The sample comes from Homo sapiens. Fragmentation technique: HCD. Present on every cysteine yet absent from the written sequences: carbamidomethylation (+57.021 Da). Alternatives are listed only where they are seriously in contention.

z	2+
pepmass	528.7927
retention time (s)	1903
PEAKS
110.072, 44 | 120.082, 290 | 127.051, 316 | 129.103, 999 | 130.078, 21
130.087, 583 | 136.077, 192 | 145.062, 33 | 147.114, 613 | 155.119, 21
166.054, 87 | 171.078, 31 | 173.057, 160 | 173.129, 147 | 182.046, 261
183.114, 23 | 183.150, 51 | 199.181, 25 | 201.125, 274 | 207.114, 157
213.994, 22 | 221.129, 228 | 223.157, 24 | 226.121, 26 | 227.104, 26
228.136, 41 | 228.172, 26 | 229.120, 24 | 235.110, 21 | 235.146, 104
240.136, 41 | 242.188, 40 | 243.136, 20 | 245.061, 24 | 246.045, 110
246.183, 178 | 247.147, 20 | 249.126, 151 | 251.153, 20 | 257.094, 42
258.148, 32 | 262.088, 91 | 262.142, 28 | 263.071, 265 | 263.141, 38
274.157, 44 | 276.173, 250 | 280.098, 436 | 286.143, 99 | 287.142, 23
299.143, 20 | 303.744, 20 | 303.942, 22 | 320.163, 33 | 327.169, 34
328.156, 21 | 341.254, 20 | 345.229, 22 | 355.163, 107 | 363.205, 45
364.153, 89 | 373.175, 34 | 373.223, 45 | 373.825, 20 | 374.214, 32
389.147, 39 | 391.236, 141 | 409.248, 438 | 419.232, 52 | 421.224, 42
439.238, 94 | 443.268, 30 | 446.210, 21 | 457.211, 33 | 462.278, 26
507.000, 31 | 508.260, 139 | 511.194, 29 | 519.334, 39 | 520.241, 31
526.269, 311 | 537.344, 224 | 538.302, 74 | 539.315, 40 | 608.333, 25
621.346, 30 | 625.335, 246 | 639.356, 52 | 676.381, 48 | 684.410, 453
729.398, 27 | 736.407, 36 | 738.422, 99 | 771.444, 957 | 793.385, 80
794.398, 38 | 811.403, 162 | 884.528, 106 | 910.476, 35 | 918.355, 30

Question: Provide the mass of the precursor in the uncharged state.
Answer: It comes to 1055.571 Da, via (m/z − 1.00728) × 2.

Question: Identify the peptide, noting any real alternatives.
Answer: GDLSFKYVK
Match confidence: 0.99

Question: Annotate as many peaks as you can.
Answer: imm. F 120.082; y1-H2O 129.103; y1-NH3 130.087; imm. Y 136.077; a2 145.062; y1 147.114; b2 173.057; LS-CO internal 173.129; LS-H2O internal 183.114; LS internal 201.125; SF-CO internal 207.114; y2-H2O 228.172; DL internal 229.120; SF internal 235.110; YV-CO internal 235.146; y2 246.183; a3 258.148; YV internal 263.141; FK internal 276.173; b3 286.143; b4-H2O 355.163; SFK internal 363.205; b4 373.175; y3-H2O 391.236; y3 409.248; FKY internal 439.238; y4-H2O 519.334; b5 520.241; SFKY internal 526.269; y4 537.344; FKYV internal 538.302; y5 684.410; y6 771.444; b7-H2O 793.385; b7 811.403; y7 884.528; b8 910.476

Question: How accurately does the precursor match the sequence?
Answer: m/z calculated: 528.7898. Resulting error: +5.4 ppm.

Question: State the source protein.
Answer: Glucosamine-6-phosphate deaminase 1 (GNPDA1, P46926), residues 59 to 67.

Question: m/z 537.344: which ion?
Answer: Ion: y4. m/z: 537.344. Corresponds to the last 4 residues (KYVK), charge 1+.

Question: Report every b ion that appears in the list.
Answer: b2, b3, b4, b5, b7 and b8.